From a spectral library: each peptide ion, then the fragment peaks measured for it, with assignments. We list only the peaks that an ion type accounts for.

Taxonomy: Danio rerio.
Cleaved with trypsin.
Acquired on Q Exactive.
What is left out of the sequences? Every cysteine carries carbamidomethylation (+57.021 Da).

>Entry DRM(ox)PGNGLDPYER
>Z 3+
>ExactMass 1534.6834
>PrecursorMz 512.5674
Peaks
255.107	0.04 "b2-NH3+"
282.641	0.20 "y4++"
304.163	0.08 "y2+"
326.143	0.04 "internal PGNG"
364.144	0.04 "b7-NH3++"
372.657	0.10 "b7++"
419.169	0.12 "b3+"
467.223	0.16 "y3+"
547.250	0.06 "y4-NH3+"
564.276	1.00 "y4+"
573.238	0.06 "b5+"
623.287	0.05 "b6-CH4SO+"
679.301	0.20 "y5+"
687.284	0.05 "b6+"
744.306	0.20 "b7+"
908.418	0.05 "b9-CH4SO+"
Conf.: 99%